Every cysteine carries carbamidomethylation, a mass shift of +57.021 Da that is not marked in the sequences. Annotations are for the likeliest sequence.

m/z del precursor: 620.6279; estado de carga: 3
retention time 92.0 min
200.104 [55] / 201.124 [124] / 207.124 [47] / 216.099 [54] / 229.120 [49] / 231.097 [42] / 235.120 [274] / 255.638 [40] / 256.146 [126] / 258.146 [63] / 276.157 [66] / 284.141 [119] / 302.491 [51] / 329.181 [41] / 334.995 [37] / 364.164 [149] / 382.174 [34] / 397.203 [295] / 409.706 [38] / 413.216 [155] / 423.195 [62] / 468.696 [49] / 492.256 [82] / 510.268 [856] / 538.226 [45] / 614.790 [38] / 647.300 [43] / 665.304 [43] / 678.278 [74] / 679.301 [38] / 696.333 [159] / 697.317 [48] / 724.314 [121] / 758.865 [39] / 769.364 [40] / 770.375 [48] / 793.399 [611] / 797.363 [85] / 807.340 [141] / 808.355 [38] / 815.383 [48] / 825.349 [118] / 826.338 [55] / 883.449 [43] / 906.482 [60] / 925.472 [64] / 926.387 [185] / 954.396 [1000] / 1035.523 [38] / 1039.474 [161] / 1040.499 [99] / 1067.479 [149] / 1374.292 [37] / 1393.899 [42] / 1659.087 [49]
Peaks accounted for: -
Candidate sequences: no reliable match
Observed mass: 1858.862 Da

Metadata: The biological source of the sample is Homo sapiens. Sample conditions: method: label-free LC-MS/MS, Q Exactive HF-X. The protease used was trypsin. The data were collected using HCD fragmentation.